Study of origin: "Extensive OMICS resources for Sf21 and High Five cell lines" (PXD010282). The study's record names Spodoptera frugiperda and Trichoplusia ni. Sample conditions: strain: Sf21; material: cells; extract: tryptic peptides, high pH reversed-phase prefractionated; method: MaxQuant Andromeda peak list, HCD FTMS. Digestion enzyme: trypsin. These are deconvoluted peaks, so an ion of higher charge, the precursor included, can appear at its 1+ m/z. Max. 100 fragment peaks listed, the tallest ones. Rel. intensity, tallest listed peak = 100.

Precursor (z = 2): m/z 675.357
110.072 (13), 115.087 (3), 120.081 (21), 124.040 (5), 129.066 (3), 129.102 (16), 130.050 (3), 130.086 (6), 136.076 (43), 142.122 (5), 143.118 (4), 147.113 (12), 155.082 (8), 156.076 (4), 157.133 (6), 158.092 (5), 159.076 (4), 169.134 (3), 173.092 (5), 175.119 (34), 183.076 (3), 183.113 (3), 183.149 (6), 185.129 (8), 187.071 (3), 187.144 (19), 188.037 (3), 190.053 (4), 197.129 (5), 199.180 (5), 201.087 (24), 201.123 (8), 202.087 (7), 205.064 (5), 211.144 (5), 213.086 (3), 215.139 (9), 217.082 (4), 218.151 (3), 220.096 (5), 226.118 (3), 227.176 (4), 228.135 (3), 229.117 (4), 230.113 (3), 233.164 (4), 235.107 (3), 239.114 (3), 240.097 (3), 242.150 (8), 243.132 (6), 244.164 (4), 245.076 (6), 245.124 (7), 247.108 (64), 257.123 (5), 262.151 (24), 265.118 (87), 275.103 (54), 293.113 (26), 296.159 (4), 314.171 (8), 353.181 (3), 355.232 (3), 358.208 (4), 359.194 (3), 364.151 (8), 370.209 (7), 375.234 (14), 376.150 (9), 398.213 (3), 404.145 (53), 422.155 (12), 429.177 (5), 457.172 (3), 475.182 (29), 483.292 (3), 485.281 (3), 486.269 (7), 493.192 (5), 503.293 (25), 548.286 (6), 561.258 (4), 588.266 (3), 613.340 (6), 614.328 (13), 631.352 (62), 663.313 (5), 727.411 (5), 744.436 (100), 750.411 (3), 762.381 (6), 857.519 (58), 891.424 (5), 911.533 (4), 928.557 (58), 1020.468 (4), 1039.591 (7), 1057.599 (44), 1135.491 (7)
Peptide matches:
  EYEALLQQLSR, confident
Formula: C59H96N16O20
Share of listed intensity explained: 71%
Cleavages seen: 9 of 10
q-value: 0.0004
Residues whose order the peaks leave open: E1-Y2
Peaks accounted for:
- 175.119: y1 +R
- 262.151: y2 +S
- 375.234: y3 +L
- 503.293: y4 +Q
- 631.352: y5 +Q
- 744.436: y6 +L
- 857.519: y7 +L
- 928.557: y8 +A
- 1057.599: y9 +E
- 293.113: b2 +EY
- 422.155: b3 +E
- 493.192: b4 +A
- 158.092: y1-NH3
- 245.124: y2-NH3
- 358.208: y3-NH3
- 485.281: y4-H2O
- 486.269: y4-NH3
- 613.340: y5-H2O
- 614.328: y5-NH3
- 727.411: y6-NH3
- 911.533: y8-NH3
- 1039.591: y9-H2O
- 275.103: b2-H2O
- 404.145: b3-H2O
- 475.182: b4-H2O
- 588.266: b5-H2O
- 265.118: a2
- 157.133: internal-AL-CO
- 173.092: internal-EA-CO
- 183.076: internal-EA-H2O
- 183.113: internal-LS-H2O
- 185.129: internal-AL
- 199.180: internal-LL-CO
- 201.087: internal-EA
- 201.123: internal-LS
- 227.176: internal-LL
- 242.150: internal-LQ
- 257.123: internal-QQ
- 296.159: internal-EAL-H2O
- 314.171: internal-EAL
- 355.232: internal-LLQ
- 364.151: internal-YEA
- 370.209: internal-LQQ
- 483.292: internal-LLQQ
- 136.076: immonium Y